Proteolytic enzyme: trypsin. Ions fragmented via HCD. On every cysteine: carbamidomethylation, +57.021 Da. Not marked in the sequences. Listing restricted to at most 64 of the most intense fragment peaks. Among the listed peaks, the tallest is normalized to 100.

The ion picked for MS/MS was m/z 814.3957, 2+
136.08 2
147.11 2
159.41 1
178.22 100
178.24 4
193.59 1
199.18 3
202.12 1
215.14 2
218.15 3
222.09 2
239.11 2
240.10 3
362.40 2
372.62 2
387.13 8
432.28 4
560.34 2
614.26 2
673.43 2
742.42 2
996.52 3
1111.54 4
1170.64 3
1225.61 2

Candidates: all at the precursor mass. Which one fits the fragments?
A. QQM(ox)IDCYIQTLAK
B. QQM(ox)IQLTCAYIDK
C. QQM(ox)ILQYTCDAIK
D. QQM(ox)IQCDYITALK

A: QQM(ox)IDCYIQTLAK.

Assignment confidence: 99%
Ion assignments: 136.08 immonium Y | 147.11 y1 | 218.15 y2 | 239.11 b2-18 | 240.10 b2-17 | 387.13 b3-17 | 432.28 y4 | 560.34 y5 | 614.26 b5-18 | 673.43 y6 | 996.52 y8 | 1111.54 y9